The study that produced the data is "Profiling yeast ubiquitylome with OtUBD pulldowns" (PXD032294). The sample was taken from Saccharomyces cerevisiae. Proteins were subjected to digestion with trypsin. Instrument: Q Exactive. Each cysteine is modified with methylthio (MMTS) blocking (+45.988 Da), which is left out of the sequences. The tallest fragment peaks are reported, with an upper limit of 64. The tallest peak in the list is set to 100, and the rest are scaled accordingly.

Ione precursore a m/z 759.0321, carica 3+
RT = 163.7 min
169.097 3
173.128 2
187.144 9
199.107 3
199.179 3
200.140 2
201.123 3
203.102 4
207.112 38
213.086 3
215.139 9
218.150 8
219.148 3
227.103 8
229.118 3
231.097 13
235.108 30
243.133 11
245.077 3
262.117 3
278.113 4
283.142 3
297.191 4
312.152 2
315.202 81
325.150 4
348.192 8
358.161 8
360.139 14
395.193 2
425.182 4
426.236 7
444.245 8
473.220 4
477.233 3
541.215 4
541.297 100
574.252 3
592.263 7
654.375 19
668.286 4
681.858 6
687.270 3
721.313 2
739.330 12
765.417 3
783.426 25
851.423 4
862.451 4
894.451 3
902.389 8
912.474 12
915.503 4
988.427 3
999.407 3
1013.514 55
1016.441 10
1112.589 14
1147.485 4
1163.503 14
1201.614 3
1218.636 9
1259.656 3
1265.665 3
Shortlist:
#1 AYLEDFYNFVTEEIPEPAK (99%)
Chemical formula: C107H151N21O34
Fragment ions: 169.097 int. PA; 199.107 int. PE-CO; 200.140 y2-H2O; 201.123 y2-NH3; 203.102 int. TE-CO; 207.112 a2; 213.086 int. TE-H2O; 215.139 int. LE-CO; 218.150 y2; 227.103 int. PE; 231.097 int. TE; 235.108 b2; 243.133 int. LE; 245.077 int. ED; 262.117 int. NF; 278.113 int. YN; 297.191 y3-H2O; 315.202 y3; 348.192 b3; 358.161 int. LED; 360.139 int. TEE; 395.193 int. PEPA; 425.182 int. FYN; 426.236 y4-H2O; 444.245 y4; 477.233 b4; 541.297 y5; 574.252 b5-H2O; 592.263 b5; 654.375 y6; 721.313 b6-H2O; 739.330 b6; 765.417 y7-H2O; 783.426 y7; 894.451 y8-H2O; 902.389 b7; 912.474 y8; 999.407 b8-NH3; 1013.514 y9; 1016.441 b8; 1112.589 y10; 1163.503 b9; 1259.656 y11